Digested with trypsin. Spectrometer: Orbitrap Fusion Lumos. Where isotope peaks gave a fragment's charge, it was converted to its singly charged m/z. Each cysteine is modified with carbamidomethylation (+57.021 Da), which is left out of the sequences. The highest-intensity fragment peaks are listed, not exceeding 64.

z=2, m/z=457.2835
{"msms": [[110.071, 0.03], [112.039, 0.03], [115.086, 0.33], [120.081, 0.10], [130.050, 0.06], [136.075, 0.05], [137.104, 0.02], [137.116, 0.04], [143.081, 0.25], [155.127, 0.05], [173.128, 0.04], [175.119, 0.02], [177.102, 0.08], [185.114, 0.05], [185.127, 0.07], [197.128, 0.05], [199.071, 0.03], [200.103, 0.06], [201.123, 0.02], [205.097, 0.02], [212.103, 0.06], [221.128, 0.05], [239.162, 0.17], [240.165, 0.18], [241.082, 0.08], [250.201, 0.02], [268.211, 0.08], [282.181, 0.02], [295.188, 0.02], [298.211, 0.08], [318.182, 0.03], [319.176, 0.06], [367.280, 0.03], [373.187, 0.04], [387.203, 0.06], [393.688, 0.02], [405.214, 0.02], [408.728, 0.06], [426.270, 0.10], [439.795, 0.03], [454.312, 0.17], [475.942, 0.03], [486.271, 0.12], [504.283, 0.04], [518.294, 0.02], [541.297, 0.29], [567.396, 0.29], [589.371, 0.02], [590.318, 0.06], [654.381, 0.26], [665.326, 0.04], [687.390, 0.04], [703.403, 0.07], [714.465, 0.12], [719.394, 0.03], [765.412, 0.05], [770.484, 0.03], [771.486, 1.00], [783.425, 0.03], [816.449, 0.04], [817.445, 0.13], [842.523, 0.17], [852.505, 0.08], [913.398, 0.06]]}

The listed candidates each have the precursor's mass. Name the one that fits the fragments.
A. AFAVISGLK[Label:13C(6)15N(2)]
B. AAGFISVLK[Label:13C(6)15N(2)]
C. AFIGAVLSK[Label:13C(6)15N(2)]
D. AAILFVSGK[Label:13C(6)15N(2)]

B; AAGFISVLK[Label:13C(6)15N(2)]. Match counts for b and y ions: 3 for A, 10 for B, 3 for C and 4 for D.

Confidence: confident
Annotation: 155.13: y_1, 268.21: y_2, 367.28: y_3, 454.31: y_4, 567.40: y_5, 714.47: y_6, 771.49: y_7, 842.52: y_8, 143.08: b_2, 200.10: b_3, 137.12: y_1-H2O, 250.20: y_2-H2O, 115.09: a_2, 173.13: IS-CO internal, 177.10: GF-CO internal, 201.12: IS internal, 205.10: GF internal, 318.18: GFI internal, 405.21: GFIS internal, 120.08: Imm-F